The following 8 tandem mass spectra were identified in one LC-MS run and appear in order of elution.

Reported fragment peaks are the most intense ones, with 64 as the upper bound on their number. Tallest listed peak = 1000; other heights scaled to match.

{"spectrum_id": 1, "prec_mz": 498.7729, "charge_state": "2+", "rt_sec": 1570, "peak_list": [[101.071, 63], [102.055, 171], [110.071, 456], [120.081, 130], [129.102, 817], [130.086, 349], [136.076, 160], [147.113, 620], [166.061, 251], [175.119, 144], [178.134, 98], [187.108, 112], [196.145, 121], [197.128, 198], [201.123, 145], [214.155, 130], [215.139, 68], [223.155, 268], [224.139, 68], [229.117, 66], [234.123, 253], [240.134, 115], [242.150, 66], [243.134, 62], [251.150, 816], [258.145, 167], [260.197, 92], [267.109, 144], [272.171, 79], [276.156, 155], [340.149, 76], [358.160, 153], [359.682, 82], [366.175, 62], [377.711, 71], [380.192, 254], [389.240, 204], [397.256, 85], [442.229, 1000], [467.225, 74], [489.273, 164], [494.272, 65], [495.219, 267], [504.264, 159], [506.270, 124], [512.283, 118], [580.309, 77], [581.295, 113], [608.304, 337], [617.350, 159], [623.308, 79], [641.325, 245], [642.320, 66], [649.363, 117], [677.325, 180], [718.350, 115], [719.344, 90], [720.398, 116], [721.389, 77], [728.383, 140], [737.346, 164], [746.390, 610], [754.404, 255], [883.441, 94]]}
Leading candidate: LHEIDLEK
Estimated confidence: 99%
Next best: none in contention
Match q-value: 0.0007
Order not shown by the fragments: none
Peak identities: [(102.06, "immonium E"), (110.07, "immonium H"), (129.10, "y1-H2O+"), (130.09, "y1-NH3+"), (147.11, "y1+"), (201.12, "int. ID-CO"), (215.14, "int. EI-CO"), (223.16, "a2+"), (229.12, "int. ID"), (243.13, "int. EI"), (251.15, "b2+"), (258.15, "y2-H2O+"), (267.11, "int. HE"), (276.16, "y2+"), (340.15, "int. EID-H2O"), (358.16, "int. EID"), (380.19, "b3+"), (389.24, "y3+"), (442.23, "y7++"), (495.22, "int. HEID"), (504.26, "y4+"), (580.31, "a5+"), (608.30, "b5+"), (617.35, "y5+"), (721.39, "b6+"), (728.38, "y6-H2O+"), (746.39, "y6+")]

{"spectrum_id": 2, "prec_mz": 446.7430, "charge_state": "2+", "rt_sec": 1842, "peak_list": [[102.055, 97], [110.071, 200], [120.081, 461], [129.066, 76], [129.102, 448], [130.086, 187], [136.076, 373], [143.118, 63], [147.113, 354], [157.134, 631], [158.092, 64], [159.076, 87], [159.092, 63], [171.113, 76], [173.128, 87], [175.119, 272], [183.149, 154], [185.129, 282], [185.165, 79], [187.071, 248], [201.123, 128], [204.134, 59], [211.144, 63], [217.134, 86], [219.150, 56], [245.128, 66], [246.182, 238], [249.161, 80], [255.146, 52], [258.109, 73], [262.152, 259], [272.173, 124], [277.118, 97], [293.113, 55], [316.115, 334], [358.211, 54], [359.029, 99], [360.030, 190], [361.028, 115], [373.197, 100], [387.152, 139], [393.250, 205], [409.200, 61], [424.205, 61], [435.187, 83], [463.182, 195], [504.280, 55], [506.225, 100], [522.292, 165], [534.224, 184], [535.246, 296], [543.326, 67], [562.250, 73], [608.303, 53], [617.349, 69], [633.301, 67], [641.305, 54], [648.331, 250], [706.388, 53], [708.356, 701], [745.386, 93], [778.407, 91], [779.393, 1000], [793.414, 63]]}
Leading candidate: IAGEEFVK
Estimated confidence: 99%
Next best: none in contention
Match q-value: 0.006
Order not shown by the fragments: G3-E4
Peak identities: [(102.06, "immonium E"), (120.08, "immonium F"), (129.10, "y1-H2O+"), (130.09, "y1-NH3+"), (147.11, "y1+"), (157.13, "a2+"), (185.13, "b2+"), (246.18, "y2+"), (258.11, "int. AGE"), (316.12, "int. GEE"), (387.15, "int. AGEE"), (393.25, "y3+"), (463.18, "int. GEEF"), (504.28, "y4-H2O+"), (522.29, "y4+"), (708.36, "y6+"), (779.39, "y7+")]

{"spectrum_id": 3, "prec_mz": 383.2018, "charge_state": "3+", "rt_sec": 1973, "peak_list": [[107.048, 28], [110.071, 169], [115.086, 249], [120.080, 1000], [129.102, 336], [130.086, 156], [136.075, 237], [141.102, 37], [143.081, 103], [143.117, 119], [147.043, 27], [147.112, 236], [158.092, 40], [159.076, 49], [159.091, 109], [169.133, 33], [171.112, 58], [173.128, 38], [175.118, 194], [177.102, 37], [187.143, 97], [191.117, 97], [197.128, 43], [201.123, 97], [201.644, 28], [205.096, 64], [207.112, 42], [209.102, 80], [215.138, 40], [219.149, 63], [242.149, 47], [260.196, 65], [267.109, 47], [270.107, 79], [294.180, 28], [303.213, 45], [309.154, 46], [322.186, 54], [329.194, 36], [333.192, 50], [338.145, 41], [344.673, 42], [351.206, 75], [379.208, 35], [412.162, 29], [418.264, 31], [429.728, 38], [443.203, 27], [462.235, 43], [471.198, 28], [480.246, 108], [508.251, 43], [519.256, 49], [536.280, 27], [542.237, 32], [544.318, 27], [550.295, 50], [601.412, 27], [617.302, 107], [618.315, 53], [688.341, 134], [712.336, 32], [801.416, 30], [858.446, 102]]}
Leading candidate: AAFGLAHEGFK
Estimated confidence: 99%
Next best: none in contention
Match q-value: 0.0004
Order not shown by the fragments: none
Peak identities: [(110.07, "immonium H"), (115.09, "a2+"), (120.08, "immonium F"), (129.10, "y1-H2O+"), (130.09, "y1-NH3+"), (143.08, "b2+"), (143.12, "int. GL-CO"), (147.11, "y1+"), (171.11, "int. GL"), (177.10, "int. FG-CO"), (205.10, "int. FG"), (209.10, "int. AH"), (242.15, "int. GLA"), (267.11, "int. HE"), (294.18, "y2+"), (309.15, "y5++"), (322.19, "int. LAH"), (333.19, "y3-H2O+"), (338.15, "int. AHE"), (344.67, "y6++"), (351.21, "y3+"), (379.21, "int. GLAH"), (429.73, "y8++"), (462.24, "y4-H2O+"), (471.20, "int. HEGF"), (480.25, "y4+"), (617.30, "y5+"), (688.34, "y6+"), (801.42, "y7+"), (858.45, "y8+")]

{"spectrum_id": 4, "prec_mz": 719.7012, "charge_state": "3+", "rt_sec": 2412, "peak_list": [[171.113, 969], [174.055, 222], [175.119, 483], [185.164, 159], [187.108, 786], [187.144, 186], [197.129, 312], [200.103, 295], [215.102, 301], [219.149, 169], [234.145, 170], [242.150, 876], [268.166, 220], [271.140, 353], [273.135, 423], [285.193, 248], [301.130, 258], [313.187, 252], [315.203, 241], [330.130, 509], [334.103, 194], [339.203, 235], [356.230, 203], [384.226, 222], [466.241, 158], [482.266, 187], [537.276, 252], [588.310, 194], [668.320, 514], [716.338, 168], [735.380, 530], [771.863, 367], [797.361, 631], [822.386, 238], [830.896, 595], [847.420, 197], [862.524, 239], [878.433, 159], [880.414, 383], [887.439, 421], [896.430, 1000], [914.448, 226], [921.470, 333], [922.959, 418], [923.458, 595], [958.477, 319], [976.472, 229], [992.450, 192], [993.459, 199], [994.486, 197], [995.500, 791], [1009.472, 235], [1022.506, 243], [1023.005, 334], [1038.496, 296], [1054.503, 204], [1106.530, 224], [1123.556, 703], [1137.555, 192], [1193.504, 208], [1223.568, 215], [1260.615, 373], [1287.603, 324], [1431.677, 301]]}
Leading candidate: LGAAALTQGNHQVVEMAYQR
Estimated confidence: 99%
Next best: none in contention
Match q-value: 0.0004
Order not shown by the fragments: T7-Q8, G9-N10, Y18-Q19
Peak identities: [(171.11, "b2+"), (175.12, "y1+"), (200.10, "int. GAA"), (242.15, "b3+"), (271.14, "int. GAAA"), (285.19, "a4+"), (313.19, "b4+"), (356.23, "a5+"), (384.23, "b5+"), (466.24, "y3+"), (537.28, "y4+"), (668.32, "y5+"), (716.34, "y12++"), (771.86, "y13-NH3++"), (797.36, "y6+"), (822.39, "y14-NH3++"), (830.90, "y14++"), (887.44, "y15++"), (896.43, "y7+"), (914.45, "y16-NH3++"), (922.96, "y16++"), (923.46, "y16++ iso1"), (958.48, "y17++"), (995.50, "y8+"), (1022.51, "y19++"), (1023.01, "y19++ iso1"), (1106.53, "y9-NH3+"), (1123.56, "y9+"), (1260.62, "y10+"), (1431.68, "y12+")]

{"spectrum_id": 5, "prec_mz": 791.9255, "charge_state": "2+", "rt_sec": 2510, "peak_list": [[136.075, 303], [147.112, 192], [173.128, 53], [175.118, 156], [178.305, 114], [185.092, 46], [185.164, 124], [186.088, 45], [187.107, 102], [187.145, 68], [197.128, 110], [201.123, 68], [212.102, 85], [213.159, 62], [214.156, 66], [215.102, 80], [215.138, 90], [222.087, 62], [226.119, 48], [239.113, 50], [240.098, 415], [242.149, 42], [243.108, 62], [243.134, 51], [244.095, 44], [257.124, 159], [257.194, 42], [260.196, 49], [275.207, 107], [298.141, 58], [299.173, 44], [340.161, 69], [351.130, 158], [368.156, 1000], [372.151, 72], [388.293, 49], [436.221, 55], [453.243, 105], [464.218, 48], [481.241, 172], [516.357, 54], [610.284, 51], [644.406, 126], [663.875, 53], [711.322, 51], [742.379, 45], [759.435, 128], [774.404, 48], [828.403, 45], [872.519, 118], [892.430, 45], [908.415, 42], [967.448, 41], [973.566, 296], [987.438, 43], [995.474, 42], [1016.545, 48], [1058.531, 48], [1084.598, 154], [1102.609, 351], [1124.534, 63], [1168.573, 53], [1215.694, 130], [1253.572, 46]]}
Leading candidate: [-17.0265]-QQQIETLDQQLKK
Estimated confidence: 99%
Next best: none in contention
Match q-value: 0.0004
Order not shown by the fragments: Q1-Q2
Peak identities: [(147.11, "y1+"), (187.15, "int. TL-CO"), (197.13, "int. TL-H2O"), (212.10, "a2+"), (214.16, "int. QI-CO"), (215.14, "int. TL"), (222.09, "b2-H2O+"), (240.10, "b2+"), (242.15, "int. QI"), (243.13, "int. IE"), (257.12, "int. QQ"), (275.21, "y2+"), (340.16, "a3+"), (351.13, "b3-NH3+"), (368.16, "b3+"), (372.15, "int. DQQ"), (388.29, "y3+"), (453.24, "a4+"), (464.22, "b4-NH3+"), (481.24, "b4+"), (516.36, "y4+"), (610.28, "b5+"), (644.41, "y5+"), (663.88, "y11-NH3++"), (711.32, "b6+"), (759.44, "y6+"), (872.52, "y7+"), (973.57, "y8+"), (1084.60, "y9-H2O+"), (1102.61, "y9+"), (1215.69, "y10+")]

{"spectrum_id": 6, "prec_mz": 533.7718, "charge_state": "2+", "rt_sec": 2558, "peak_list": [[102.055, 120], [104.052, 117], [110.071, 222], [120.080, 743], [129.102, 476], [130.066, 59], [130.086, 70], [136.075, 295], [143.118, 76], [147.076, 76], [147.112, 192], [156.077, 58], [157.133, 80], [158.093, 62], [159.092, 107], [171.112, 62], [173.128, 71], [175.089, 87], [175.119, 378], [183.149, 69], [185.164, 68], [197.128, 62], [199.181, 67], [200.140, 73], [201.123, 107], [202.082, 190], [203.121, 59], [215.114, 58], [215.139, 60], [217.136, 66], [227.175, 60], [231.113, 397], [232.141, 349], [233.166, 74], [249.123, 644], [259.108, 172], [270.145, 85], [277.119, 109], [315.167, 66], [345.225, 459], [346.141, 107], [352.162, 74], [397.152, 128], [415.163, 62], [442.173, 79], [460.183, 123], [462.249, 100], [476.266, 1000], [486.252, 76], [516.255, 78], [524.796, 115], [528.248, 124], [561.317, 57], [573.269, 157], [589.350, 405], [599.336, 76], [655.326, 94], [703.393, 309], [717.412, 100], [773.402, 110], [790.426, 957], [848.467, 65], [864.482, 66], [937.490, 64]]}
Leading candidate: EFSNIMLGR
Estimated confidence: 99%
Next best: none in contention
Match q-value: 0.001
Order not shown by the fragments: none
Peak identities: [(102.06, "a1+"), (104.05, "immonium M"), (120.08, "immonium F"), (143.12, "int. LG-CO"), (158.09, "y1-NH3+"), (171.11, "int. LG"), (175.12, "y1+"), (202.08, "int. SN"), (215.11, "y2-NH3+"), (232.14, "y2+"), (249.12, "a2+"), (259.11, "b2-H2O+"), (277.12, "b2+"), (315.17, "int. SNI"), (345.23, "y3+"), (346.14, "b3-H2O+"), (460.18, "b4-H2O+"), (476.27, "y4+"), (573.27, "b5-H2O+"), (589.35, "y5+"), (703.39, "y6+"), (773.40, "y7-NH3+"), (790.43, "y7+"), (937.49, "y8+")]

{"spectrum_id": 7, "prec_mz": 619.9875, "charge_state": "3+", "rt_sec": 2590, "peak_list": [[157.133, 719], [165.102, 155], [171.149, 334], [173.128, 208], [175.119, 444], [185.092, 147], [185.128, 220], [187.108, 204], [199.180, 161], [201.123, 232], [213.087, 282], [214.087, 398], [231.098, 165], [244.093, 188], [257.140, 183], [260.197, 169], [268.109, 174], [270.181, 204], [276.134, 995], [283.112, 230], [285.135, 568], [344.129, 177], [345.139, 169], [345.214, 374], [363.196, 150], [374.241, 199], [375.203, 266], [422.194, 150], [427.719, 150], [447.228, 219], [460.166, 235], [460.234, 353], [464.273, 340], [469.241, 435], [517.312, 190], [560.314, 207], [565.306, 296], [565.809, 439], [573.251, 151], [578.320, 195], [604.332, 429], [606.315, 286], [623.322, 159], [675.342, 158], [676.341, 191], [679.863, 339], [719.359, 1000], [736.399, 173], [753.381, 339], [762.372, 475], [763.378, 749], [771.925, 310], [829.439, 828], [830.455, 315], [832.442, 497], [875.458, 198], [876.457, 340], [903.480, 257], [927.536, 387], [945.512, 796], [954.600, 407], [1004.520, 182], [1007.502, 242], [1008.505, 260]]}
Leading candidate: ALFHHFTTAIDTENIK
Estimated confidence: 99%
Next best: none in contention
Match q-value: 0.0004
Order not shown by the fragments: A1-L2, F3-H5, T12-E13, I15-K16
Peak identities: [(157.13, "a2+"), (185.13, "b2+"), (260.20, "y2+"), (345.14, "int. TEN"), (374.24, "y3+"), (422.19, "int. FHH"), (427.72, "b7++"), (460.17, "int. DTEN"), (469.24, "b8-H2O++"), (578.32, "a5+"), (604.33, "y5+"), (606.32, "b5+"), (719.36, "y6+"), (753.38, "b6+"), (832.44, "y7+"), (903.48, "y8+"), (1004.52, "y9+"), (1008.51, "b9-H2O+")]

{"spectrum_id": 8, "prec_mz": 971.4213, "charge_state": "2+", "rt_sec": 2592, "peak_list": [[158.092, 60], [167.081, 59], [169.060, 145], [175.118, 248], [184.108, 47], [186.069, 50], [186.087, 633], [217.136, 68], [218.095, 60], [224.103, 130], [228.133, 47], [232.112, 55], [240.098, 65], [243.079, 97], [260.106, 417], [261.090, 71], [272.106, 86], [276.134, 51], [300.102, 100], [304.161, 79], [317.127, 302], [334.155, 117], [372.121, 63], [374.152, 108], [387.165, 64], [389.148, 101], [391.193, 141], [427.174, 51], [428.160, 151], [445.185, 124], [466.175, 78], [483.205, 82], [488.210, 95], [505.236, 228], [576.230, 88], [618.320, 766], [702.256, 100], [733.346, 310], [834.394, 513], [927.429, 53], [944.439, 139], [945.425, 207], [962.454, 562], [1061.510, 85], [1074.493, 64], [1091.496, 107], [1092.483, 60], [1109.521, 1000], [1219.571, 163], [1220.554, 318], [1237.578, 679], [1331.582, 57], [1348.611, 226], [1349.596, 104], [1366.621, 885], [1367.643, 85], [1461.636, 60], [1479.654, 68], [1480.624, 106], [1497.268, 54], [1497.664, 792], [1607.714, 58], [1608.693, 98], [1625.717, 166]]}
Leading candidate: ANMQMEQFQTDLNSER
Estimated confidence: 99%
Next best: none in contention
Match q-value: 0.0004
Order not shown by the fragments: A1-N2
Peak identities: [(158.09, "a2+"), (169.06, "b2-NH3+"), (175.12, "y1+"), (186.09, "b2+"), (228.13, "int. LN"), (232.11, "int. MQ-CO"), (243.08, "int. ME-H2O"), (260.11, "int. MQ"), (261.09, "int. ME"), (276.13, "int. QF"), (300.10, "b3-NH3+"), (304.16, "y2+"), (317.13, "b3+"), (389.15, "int. QME"), (391.19, "y3+"), (427.17, "b4-H2O+"), (428.16, "b4-NH3+"), (445.19, "b4+"), (488.21, "y4-NH3+"), (505.24, "y4+"), (576.23, "b5+"), (618.32, "y5+"), (733.35, "y6+"), (834.39, "y7+"), (944.44, "y8-H2O+"), (945.43, "y8-NH3+"), (962.45, "y8+"), (1092.48, "y9-NH3+"), (1109.52, "y9+"), (1219.57, "y10-H2O+"), (1220.55, "y10-NH3+"), (1237.58, "y10+"), (1348.61, "y11-H2O+"), (1349.60, "y11-NH3+"), (1366.62, "y11+"), (1479.65, "y12-H2O+"), (1480.62, "y12-NH3+"), (1497.66, "y12+"), (1607.71, "y13-H2O+"), (1608.69, "y13-NH3+"), (1625.72, "y13+")]

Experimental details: Metaproteomic survey of the coral holobiont in nine reef-building coral species sampled as apparently healthy colonies or colonies with Stony Coral Tissue Loss Disease (SCTLD), to find molecular traits of disease progression shared across species. The runs here cover six species. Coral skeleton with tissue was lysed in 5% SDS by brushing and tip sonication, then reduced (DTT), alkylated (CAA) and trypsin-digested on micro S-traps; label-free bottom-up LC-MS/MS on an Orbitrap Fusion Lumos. Recorded for this sample: organism: Dichocoenia stokesii; material: coral nubbin (tissue with skeleton). Proteins were proteolysed with trypsin. Acquisition instrument: Orbitrap Fusion Lumos.